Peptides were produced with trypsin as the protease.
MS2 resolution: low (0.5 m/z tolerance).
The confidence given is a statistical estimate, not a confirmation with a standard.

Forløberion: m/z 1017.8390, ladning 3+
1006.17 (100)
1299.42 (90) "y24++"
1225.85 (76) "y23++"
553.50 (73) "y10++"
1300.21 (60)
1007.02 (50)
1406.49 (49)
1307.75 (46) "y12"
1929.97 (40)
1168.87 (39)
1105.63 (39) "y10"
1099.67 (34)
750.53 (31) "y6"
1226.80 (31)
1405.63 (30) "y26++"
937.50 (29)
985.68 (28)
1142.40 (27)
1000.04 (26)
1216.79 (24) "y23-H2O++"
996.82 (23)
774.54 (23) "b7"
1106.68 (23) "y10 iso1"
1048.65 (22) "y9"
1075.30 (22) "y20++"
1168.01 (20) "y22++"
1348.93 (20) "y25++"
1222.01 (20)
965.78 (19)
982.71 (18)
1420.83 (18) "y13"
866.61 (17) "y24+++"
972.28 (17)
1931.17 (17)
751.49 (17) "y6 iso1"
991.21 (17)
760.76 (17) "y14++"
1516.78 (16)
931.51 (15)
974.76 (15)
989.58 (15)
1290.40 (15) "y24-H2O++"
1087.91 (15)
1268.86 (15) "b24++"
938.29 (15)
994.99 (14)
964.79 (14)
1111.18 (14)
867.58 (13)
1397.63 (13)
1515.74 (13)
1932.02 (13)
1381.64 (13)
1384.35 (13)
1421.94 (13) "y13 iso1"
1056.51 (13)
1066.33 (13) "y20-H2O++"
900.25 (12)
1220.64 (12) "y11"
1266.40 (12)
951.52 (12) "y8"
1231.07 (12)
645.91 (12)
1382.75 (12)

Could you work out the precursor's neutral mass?
3050.495 Da, i.e. (m/z − 1.00728) × 3.

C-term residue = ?
Arginine (R)

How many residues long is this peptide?
The peptide is 28 residues long.

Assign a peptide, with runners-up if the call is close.
QINVFDGETVEKGDVISDGPSNPHDILR [confident]

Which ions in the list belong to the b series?
b7 and b24.